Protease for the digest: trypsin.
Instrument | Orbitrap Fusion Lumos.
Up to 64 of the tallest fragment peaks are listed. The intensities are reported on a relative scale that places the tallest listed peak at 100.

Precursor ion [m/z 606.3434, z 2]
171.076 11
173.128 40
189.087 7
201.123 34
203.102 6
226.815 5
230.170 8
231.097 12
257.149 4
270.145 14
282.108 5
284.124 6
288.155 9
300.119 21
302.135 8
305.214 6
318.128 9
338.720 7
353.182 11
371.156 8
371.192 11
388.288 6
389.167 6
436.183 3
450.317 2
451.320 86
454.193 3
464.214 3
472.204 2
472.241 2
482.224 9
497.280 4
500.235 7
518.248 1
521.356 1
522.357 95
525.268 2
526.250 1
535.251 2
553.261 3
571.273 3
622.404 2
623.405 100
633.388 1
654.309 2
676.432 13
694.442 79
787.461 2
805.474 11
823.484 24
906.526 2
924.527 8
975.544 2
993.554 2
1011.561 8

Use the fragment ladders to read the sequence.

Precursor (2+) at m/z 606.3434: neutral mass 1210.672 Da.

The y ions, taken from the C-terminus, build up from water plus a proton (19.018):
y1 451.320: +432.302 = K(+304.21)
y2 522.357: +71.037 = A
y3 623.405: +101.048 = T
y4 694.442: +71.037 = A
y5 823.484: +129.042 = E
y6 924.527: +101.043 = T
y7 1011.561: +87.034 = S
Whole peptide (MH+) minus the last y ion: 200.12 = a gap, perhaps L/I + S, or T + V

b ions: N-terminus first, starting mass one proton (1.007):
b2 201.123: +200.116 = a gap, perhaps L/I + S, or T + V
b3 288.155: +87.032 = S
b5 518.248: +230.093 = a gap, perhaps E + T, or M + V

The steps fix <200.116>STEATAK[+304.2071], where a mass stands for residues that they leave open.

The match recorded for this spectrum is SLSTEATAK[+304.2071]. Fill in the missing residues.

200.116 Da is SL, whose residues add up to 200.116.
Total: 1210.673 Da calculated, 1210.672 Da from the precursor.

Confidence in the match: near certain, 99%
Fragment annotation:
- y1+, 451.320
- y2+, 522.357
- y3+, 623.405
- y4+, 694.442
- y5+, 823.484
- y6+, 924.527
- y7+, 1011.561
- b2+, 201.123
- b3+, 288.155
- b5+, 518.248
- y4-H2O+, 676.432
- y4-H2O++, 338.720
- y5-H2O+, 805.474
- y6-H2O+, 906.526
- y7-H2O+, 993.554
- y7-H2O++, 497.280
- b3-H2O+, 270.145
- b4-H2O+, 371.192
- b5-H2O+, 500.235
- b6-H2O+, 571.273
- a2+, 173.128
- internal ST-H2O, 171.076
- internal ST, 189.087
- internal TE-CO, 203.102
- internal TE, 231.097
- internal TEA-H2O, 284.124
- internal STE-H2O, 300.119
- internal TEA, 302.135
- internal STE, 318.128
- internal STEA, 389.167
- whole tag, 305.214